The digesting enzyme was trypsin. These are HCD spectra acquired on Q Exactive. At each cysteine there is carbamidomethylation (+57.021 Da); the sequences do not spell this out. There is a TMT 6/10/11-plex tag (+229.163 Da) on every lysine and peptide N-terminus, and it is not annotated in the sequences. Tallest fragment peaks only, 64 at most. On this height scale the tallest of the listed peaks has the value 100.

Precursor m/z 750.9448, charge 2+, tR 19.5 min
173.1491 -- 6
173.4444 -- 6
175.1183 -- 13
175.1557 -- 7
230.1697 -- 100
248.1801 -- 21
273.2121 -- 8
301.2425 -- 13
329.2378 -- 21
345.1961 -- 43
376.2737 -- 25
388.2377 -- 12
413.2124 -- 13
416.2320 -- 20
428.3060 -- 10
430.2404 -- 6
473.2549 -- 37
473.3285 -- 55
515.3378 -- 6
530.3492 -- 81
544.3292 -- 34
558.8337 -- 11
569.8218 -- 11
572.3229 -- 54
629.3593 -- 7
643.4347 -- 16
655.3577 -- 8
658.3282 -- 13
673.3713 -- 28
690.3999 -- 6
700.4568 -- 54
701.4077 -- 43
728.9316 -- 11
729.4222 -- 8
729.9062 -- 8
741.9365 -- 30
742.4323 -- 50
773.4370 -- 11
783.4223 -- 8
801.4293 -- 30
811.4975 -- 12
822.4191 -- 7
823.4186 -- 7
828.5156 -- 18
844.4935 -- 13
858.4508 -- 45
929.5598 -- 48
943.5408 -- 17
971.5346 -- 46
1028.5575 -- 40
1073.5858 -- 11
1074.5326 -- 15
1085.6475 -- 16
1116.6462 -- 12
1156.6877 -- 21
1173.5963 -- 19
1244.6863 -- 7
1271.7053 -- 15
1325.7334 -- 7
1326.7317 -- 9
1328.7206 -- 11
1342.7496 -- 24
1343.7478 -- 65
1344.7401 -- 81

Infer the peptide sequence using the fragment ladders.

Neutral precursor mass: 1499.875 Da, from m/z 750.9448 at charge 2+.

y ions read from the C-terminal end; the starting point is water plus a proton (19.018):
y1 376.2737: +357.2559 = K(+229.16)
y2 473.3285: +97.0548 = P
y3 530.3492: +57.0207 = G
y4 643.4347: +113.0855 = L/I
y5 700.4568: +57.0221 = G
y6 828.5156: +128.0588 = Q
y7 929.5598: +101.0442 = T
y? 1085.6475: +156.0877 = a gap consistent with R, or G + V
y? 1156.6877: +71.0402 = A
Gap between the last y ion and the whole peptide (MH+): 344.19 = D with the terminal +229.16

b series (read from the N-terminus; start 1.007, a proton):
b1 345.1961: +344.1888 = D with the terminal +229.16
b2 416.2320: +71.0359 = A
b3 473.2549: +57.0229 = G
b4 572.3229: +99.0680 = V
b5 673.3713: +101.0484 = T
b6 801.4293: +128.0580 = Q
b7 858.4508: +57.0215 = G
b8 971.5346: +113.0838 = L/I
b9 1028.5575: +57.0229 = G
MH+ - H2O - last b ion: 454.31 = a gap consistent with K(+229.16) + P

The peptide DAGVTQGLGPK is the match, with a theoretical mass of 1499.871 Da. Caveat: nothing in these steps tells L from I.

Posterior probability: 99%
Assigned peaks: 230.1697 cleaved tag, 530.3492 y3, 473.3285 y2, 572.3229 b4, 700.4568 y5, 742.4323 prec-NH3++, 929.5598 y7, 971.5346 b8, 858.4508 b7, 345.1961 b1, 1028.5575 b9, 473.2549 b3, 544.3292 a4, 741.9365 prec-H2O++, 801.4293 b6, 673.3713 b5, 376.2737 y1, 1156.6877 y10, 416.2320 b2, 828.5156 y6, 943.5408 a8, 1085.6475 y9, 643.4347 y4, 388.2377 a2, 773.4370 a6, 655.3577 b5-H2O, 783.4223 b6-H2O